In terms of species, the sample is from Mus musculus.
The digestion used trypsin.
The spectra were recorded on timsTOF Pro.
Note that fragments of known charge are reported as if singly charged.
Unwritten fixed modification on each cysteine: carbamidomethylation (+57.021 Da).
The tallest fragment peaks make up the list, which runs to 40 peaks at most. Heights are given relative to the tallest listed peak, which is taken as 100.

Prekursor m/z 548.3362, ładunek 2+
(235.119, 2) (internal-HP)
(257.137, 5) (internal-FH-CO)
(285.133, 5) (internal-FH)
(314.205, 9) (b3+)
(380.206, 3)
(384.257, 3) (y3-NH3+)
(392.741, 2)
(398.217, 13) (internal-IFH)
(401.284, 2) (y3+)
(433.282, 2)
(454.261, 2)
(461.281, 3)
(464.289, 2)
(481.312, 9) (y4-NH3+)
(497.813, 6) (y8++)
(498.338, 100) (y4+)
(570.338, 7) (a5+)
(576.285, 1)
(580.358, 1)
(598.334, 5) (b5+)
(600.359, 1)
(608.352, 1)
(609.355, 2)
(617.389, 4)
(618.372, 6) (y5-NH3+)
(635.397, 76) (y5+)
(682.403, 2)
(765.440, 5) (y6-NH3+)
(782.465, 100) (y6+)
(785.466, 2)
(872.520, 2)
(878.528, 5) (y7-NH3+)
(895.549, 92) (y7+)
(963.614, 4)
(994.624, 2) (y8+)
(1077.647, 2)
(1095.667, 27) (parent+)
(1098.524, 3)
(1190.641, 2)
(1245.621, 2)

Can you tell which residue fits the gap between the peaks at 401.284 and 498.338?
Here the gap is 97.054, a match for proline (P) with its residue mass of 97.053.

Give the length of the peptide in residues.
Its length is 9 residues.

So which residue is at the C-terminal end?
Arginine, written R.

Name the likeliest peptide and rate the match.
TVIFHPLLR (prob. 99%)